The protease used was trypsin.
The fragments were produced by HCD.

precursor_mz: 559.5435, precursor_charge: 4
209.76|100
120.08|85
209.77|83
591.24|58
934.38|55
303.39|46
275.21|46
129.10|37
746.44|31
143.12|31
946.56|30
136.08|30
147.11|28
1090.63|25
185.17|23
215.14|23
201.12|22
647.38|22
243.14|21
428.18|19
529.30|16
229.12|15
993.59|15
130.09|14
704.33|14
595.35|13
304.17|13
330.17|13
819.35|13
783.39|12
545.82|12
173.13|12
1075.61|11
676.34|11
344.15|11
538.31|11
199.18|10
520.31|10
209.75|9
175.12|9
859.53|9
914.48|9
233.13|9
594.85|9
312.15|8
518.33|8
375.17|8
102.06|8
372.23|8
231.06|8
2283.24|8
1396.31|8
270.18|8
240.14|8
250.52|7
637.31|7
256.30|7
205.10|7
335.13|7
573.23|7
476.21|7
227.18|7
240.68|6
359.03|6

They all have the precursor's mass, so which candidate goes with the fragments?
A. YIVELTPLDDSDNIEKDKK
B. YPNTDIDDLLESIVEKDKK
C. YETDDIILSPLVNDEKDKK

YPNTDIDDLLESIVEKDKK, labeled B. How many b and y ions does each candidate match? 4 for A, 16 for B and 4 for C.

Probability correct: 0.95
Ion assignments:
102.06,immonium E
129.10,y1-H2O+
130.09,y1-NH3+
136.08,immonium Y
147.11,y1+
233.13,a2+
275.21,y2+
312.15,internal TDI-H2O
330.17,internal TDI
344.15,internal DID
372.23,y3-H2O+
375.17,b3+
428.18,internal PNTD
476.21,b4+
518.33,y4+
529.30,y9-H2O++
538.31,y9++
573.23,b5-H2O+
591.24,b5+
594.85,y10++
647.38,y5+
676.34,a6+
704.33,b6+
746.44,y6+
819.35,b7+
859.53,y7+
934.38,b8+
946.56,y8+
1075.61,y9+